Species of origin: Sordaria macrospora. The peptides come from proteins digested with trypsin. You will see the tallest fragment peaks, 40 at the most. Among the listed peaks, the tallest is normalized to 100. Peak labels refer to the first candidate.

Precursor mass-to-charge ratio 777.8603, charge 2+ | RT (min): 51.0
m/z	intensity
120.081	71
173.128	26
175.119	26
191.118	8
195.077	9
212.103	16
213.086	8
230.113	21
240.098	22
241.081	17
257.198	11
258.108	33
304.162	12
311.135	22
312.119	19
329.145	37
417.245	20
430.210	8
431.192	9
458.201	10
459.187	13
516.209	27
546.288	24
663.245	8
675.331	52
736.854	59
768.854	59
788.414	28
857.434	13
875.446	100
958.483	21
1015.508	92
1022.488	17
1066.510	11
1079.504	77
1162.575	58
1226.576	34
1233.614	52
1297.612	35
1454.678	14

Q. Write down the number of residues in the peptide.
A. A total of 13 residues.

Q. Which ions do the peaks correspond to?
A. y1 +R at 175.119, y2 +E at 304.162, y3 +L at 417.245, y4 +E at 546.288, y5 +E at 675.331, y6 +I at 788.414, y7 +S at 875.446, y8 +M(+15.99) at 1022.488, y9 +G at 1079.504, y10 +F at 1226.576, y11 +A at 1297.612, b2 +QE at 258.108, b3 +A at 329.145, y7-H2O at 857.434, y8-CH4SO at 958.483, y9-CH4SO at 1015.508, y10-CH4SO at 1162.575, y11-CH4SO at 1233.614, b2-H2O at 240.098, b2-NH3 at 241.081, b3-H2O at 311.135, b3-NH3 at 312.119, b4-H2O at 458.201, b4-NH3 at 459.187, b5-NH3 at 516.209, b6-NH3 at 663.245, a2 at 230.113, p-H2O²⁺ at 768.854, F immonium at 120.081

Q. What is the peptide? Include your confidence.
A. QEAFGM(+15.99)SIEELER
Probability correct: 0.99

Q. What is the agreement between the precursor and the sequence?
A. Calculation gives m/z 777.8589, hence an error of +1.8 ppm.

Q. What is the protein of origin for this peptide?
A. GST N-terminal domain-containing protein (SMACR_00542, A0A8S9A122), residues 153 to 165.